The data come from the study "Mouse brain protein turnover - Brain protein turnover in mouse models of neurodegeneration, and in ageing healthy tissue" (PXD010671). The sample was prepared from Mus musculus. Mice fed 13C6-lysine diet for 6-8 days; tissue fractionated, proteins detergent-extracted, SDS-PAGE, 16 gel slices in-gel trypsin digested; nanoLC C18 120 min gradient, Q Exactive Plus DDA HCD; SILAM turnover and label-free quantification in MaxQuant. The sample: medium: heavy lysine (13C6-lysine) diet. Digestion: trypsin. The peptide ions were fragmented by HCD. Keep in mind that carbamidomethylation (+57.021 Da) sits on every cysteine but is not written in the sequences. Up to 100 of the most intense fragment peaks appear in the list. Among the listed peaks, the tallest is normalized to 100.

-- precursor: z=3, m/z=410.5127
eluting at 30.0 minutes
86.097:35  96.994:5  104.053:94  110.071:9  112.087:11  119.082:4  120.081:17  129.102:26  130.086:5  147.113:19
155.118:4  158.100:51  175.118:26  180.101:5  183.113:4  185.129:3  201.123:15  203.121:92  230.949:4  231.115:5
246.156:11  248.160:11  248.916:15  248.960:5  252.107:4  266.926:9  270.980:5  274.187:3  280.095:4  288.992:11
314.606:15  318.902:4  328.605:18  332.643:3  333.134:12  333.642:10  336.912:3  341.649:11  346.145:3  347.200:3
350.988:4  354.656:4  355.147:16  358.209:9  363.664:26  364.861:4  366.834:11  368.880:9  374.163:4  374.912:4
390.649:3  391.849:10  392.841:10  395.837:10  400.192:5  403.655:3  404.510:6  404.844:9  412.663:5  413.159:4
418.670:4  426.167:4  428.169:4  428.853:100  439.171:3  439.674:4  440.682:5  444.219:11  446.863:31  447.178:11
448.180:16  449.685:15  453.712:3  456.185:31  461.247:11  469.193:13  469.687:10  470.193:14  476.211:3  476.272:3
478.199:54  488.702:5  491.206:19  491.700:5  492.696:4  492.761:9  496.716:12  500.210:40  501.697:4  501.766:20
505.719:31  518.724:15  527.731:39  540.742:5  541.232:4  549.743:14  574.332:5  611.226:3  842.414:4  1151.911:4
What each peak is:
y1: 175.118
y2: 246.156
y3: 347.200
y4: 461.247
y5: 574.332
y8²⁺: 449.685
y9²⁺: 500.210
y10²⁺: 549.743
y10³⁺: 366.834
b2: 231.115
y4-NH3: 444.219
y7-NH3²⁺: 412.663
y8-H2O²⁺: 440.682
y9-H2O²⁺: 491.206
y9-NH3²⁺: 491.700
y10-H2O²⁺: 540.742
y10-NH3²⁺: 541.232
a2: 203.121
precursor-H2O³⁺: 404.510
immonium L/I: 86.097
immonium M: 104.053
immonium R-NH3: 112.087
ID: MVTGDNINTAR + a calcium ion in place of two protons (+37.947 Da) (site open)
ID confidence: very likely